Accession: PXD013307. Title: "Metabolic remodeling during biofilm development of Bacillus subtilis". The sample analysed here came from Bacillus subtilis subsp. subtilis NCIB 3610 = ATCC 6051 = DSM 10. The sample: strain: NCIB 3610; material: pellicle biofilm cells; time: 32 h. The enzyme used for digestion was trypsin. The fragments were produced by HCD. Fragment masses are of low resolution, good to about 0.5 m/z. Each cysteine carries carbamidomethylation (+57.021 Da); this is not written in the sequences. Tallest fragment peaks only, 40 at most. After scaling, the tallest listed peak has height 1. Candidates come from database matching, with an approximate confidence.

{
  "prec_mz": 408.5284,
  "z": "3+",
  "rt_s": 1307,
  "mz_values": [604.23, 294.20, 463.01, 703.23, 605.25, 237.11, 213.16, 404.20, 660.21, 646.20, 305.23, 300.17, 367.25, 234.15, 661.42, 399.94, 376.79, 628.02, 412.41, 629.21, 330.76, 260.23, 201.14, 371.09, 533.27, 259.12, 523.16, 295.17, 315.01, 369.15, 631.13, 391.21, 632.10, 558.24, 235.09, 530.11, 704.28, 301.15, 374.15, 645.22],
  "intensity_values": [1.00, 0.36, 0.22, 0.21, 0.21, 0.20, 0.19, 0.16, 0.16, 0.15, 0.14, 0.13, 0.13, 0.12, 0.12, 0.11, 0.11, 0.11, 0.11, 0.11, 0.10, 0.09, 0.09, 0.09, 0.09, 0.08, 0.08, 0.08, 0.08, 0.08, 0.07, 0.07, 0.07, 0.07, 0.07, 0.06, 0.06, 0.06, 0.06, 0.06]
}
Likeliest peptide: EAVTYHNDFK (prob. 99%)
Mods: none | Formula: C55H78N14O18 | Monoisotopic mass: 1222.5619 Da | Precursor mass error: +1.2 ppm | Backbone bonds with an ion: 6 of 9 | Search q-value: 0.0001 | Protein match: tRNA-2-methylthio-N(6)-dimethylallyladenosine synthase (miaB, O31778) | Protein positions: 45-54 | Taxon: Bacillus subtilis
Fragment assignments:
201.14 b2
294.20 y2
300.17 b3
330.76 y5²⁺
391.21 y3-H2O
412.41 y6²⁺
463.01 y7²⁺
523.16 y4
660.21 y5